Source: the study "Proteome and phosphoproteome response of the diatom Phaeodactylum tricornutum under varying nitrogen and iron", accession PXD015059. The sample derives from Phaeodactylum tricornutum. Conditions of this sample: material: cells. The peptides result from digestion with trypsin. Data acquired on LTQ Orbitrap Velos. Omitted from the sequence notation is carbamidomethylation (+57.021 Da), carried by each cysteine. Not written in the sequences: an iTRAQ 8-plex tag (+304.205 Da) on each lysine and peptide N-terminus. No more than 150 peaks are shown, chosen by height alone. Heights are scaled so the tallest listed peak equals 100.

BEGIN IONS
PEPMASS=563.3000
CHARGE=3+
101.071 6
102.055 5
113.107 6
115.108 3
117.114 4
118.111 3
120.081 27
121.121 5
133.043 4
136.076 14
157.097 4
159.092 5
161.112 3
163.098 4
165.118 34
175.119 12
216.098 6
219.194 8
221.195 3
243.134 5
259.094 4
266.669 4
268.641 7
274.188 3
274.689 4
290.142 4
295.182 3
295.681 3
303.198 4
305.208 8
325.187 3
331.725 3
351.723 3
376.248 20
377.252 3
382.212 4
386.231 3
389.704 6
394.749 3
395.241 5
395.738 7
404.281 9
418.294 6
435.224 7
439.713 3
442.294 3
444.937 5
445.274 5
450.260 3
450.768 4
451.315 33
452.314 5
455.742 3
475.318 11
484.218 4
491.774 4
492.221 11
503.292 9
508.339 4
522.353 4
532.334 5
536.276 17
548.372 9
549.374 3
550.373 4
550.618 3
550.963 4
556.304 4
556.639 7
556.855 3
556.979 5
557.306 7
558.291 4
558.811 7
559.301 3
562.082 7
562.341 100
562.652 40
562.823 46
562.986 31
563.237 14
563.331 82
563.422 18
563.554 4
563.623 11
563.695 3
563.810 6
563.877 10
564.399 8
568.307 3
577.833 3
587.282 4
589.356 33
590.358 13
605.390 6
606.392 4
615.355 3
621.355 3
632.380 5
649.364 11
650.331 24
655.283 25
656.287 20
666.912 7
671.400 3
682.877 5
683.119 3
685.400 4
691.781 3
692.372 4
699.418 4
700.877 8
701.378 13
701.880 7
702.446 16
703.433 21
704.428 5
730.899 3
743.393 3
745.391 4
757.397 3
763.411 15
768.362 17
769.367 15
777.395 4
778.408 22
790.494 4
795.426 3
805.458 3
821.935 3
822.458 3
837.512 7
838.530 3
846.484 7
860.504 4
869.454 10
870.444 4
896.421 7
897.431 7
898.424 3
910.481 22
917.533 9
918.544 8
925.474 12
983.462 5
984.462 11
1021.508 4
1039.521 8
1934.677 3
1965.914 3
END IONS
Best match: ACIEFIM(ox)TNLR
Confidence: 0.99
PTMs: oxidation on M7
Bonds covered: 8 of 10
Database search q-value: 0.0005
Protein match: BTB domain-containing protein (PTTT1_LOCUS32572, A0A8J9X6N1)
Location: 253-263
Protein's organism: Phaeodactylum tricornutum
Residues whose order the peaks leave open: T8-L10
Fragment annotation: 650.33 [y5]; 778.41 [b4]; 910.48 [y7]; 376.25 [b1]; 536.28 [b2]; 763.41 [y6]; 175.12 [y1]; 925.47 [b5]; 649.36 [b3]; 503.29 [y4]; 1039.52 [y8]; 846.48 [y7-CH4SO]; 113.11 [reporter ion]; 102.06 [imm(E)]; 121.12 [reporter ion]; 117.11 [reporter ion]; 133.04 [imm(C(cam))]; 699.42 [y6-CH4SO]; 1021.51 [y8-H2O]; 382.21 [y6++]; 455.74 [y7++]; 115.11 [reporter ion]; 377.25 [b1 13C]; 118.11 [reporter ion]